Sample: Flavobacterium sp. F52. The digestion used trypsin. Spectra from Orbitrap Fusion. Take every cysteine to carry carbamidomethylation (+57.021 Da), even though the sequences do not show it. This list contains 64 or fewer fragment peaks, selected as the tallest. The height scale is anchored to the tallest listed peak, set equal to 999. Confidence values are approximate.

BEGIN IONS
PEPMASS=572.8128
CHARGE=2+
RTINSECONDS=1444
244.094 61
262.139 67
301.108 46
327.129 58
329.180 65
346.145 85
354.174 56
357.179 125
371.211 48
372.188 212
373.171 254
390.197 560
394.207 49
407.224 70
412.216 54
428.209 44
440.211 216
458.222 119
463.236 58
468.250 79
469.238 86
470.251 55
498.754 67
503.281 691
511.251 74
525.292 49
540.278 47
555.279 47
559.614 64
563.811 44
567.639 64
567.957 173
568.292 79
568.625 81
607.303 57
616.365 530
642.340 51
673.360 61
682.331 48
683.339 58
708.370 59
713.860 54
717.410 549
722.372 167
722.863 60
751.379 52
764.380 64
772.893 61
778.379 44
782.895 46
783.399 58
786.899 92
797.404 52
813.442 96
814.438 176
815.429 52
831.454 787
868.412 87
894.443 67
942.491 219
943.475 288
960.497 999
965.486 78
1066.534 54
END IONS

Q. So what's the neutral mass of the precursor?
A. M = (m/z − 1.00728) × 2 = 1143.611 Da.

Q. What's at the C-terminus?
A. K, that is, lysine.

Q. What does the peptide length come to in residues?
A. The peptide is 10 residues long.

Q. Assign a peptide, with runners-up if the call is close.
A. ALENTLIQDK (99%)

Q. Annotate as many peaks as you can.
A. y8 = 960.497 | y7 = 831.454 | y4 = 503.281 | y3 = 390.197 | y6 = 717.410 | y5 = 616.365 | y8-NH3 = 943.475 | y3-NH3 = 373.171 | y8-H2O = 942.491 | y3-H2O = 372.188 | internal-LENT = 458.222 | y7-H2O = 813.442 | b5-H2O = 511.251 | y7-H2O²⁺ = 407.224 | y2 = 262.139 | internal-NTL = 329.180 | internal-EN = 244.094 | b6 = 642.340 | b4 = 428.209 | precursor-H2O²⁺ = 563.811

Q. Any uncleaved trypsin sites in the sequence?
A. No missed sites.

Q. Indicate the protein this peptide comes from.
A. NADH-quinone oxidoreductase subunit C (nuoC, A0ABY0LAY6, Flavobacterium anhuiense), residues 2 to 11; the same sequence is also encoded elsewhere (other genes: 1).

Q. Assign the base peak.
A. That's y8 at m/z 960.497, in other words the last 8 residues (ENTLIQDK), charge 1+.